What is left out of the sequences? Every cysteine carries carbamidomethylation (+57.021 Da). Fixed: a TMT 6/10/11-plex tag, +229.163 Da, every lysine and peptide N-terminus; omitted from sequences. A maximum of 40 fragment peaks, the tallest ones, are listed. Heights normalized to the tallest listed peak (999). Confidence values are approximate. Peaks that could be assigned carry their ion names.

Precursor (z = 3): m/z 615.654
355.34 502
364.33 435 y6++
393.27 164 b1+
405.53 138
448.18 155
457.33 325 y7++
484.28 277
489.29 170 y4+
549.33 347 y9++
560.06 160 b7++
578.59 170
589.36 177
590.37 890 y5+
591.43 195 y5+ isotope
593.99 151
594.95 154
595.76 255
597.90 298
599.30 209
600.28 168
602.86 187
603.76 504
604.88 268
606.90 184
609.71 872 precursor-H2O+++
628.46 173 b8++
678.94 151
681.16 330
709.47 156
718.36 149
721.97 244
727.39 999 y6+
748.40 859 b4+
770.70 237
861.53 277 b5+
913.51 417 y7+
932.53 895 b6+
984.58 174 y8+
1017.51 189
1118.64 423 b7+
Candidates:
1. YPEELAWHTNLSR, 0.99
PTMs: only the fixed ones
Elemental formula: C81[13C]4H126N21[15N]O24
Monoisotopic mass: 1843.9420 Da
Matched intensity: 60%
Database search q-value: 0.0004
Species: Homo sapiens

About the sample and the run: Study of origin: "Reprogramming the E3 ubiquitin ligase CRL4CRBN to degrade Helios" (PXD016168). The biological material was derived from Homo sapiens. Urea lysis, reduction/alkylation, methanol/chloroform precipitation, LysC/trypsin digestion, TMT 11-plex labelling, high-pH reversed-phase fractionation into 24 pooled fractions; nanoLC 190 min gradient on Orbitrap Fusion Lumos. Peptides were generated by digestion with trypsin. The peptide ions were fragmented by CID; the mass spectrometer was Orbitrap Fusion Lumos. MS2 resolution: low (0.5 m/z tolerance).